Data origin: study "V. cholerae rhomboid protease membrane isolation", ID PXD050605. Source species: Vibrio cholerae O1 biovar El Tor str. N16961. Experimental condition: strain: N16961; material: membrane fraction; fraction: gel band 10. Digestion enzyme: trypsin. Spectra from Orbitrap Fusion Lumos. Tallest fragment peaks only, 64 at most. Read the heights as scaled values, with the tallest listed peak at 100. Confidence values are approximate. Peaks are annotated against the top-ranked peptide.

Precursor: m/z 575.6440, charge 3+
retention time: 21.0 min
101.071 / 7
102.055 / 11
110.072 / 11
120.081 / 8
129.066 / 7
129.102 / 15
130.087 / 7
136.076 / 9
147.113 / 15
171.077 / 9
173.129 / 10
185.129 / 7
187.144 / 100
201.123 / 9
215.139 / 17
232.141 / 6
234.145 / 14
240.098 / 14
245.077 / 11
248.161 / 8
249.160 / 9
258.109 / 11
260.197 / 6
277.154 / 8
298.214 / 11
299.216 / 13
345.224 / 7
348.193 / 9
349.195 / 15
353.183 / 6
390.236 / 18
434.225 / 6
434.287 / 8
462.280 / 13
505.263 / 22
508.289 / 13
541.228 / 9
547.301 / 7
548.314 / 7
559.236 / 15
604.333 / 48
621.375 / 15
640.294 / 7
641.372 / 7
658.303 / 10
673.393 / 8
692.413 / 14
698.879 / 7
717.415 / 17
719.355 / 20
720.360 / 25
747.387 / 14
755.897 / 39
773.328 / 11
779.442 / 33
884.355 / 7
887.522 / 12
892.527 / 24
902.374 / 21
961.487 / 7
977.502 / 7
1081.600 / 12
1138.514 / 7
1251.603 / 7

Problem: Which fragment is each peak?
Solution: 147.113 -> y1 +K | 260.197 -> y2 +I | 187.144 -> y3++ +L | 673.393 -> y6 +GDQ | 887.522 -> y8 +TI | 1081.600 -> y10 +GH | 698.879 -> y13++ +DSL | 755.897 -> y14++ +N | 215.139 -> b2 +TI | 129.102 -> y1-H2O | 130.087 -> y1-NH3 | 747.387 -> y14-NH3++ | 101.071 -> imm. Q | 110.072 -> imm. H

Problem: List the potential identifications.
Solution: TINDSLGHTIGDQLIK, very strong, 99%
Probably mixed in: EQLSALYLGR, charge 2, m/z 575.32; its peaks: 232.141 -> y2 | 258.109 -> b2 | 345.224 -> y3 | 508.289 -> y4 | 621.375 -> y5 | 692.413 -> y6 | 779.442 -> y7 | 892.527 -> y8